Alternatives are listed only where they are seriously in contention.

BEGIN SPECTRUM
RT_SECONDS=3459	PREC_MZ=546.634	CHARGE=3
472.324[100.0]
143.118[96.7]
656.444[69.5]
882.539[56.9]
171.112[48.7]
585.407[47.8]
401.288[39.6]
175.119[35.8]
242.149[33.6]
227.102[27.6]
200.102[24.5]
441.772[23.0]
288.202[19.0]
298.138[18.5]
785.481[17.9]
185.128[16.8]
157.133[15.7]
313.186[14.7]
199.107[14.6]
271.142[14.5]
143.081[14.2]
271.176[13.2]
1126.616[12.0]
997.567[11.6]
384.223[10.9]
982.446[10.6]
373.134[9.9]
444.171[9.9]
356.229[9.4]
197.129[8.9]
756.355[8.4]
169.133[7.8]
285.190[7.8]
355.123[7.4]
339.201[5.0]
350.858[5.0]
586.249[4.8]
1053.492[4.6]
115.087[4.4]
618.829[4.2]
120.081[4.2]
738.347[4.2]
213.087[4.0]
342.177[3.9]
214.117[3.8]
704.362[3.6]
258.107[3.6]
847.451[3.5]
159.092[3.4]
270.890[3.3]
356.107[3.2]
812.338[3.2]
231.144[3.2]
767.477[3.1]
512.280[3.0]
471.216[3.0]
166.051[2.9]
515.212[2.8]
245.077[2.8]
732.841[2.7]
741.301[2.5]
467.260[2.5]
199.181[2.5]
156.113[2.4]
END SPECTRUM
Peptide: GIAAAQEDPEALALLR
Match probability: 0.99
Theoretical neutral mass: 1636.8784 Da
Matched intensity: 92%
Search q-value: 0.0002
Taxon: Xenopus laevis
Measured neutral mass: 1636.880 Da
Explained peaks: 175.119 y1 | 288.202 y2 | 401.288 y3 | 472.324 y4 | 585.407 y5 | 656.444 y6 | 785.481 y7 | 882.539 y8 | 441.772 y8^2 | 997.567 y9 | 1126.616 y10 | 171.112 b2 | 242.149 b3 | 313.186 b4 | 384.223 b5 | 512.280 b6 | 756.355 b8 | 982.446 b10 | 1053.492 b11 | 271.176 y2-NH3 | 767.477 y7-H2O | 618.829 y11-H2O^2 | 738.347 b8-H2O | 143.118 a2 | 285.190 a4 | 356.229 a5 | 115.087 internal AA-CO | 143.081 internal AA | 157.133 internal IA-CO | 185.128 internal IA | 199.107 internal PE-CO | 200.102 internal AQ | 213.087 internal DP | 214.117 internal AAA | 227.102 internal PE | 245.077 internal ED | 258.107 internal QE | 271.142 internal AAQ | 298.138 internal PEA | 342.177 internal AAAQ | 355.123 internal QED-H2O | 373.134 internal QED | 444.171 internal AQED

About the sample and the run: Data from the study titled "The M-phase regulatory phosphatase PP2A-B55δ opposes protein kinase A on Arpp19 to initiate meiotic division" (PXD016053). Organism(s): Xenopus laevis. The study asks which phosphatase dephosphorylates Arpp19 at serine 109 to release Xenopus oocytes from prophase arrest in response to progesterone, and identifies PP2A-B55δ. Proteomic analysis by LC-MS/MS was used in support of this work. The sample was digested using trypsin. Run on Q Exactive Plus.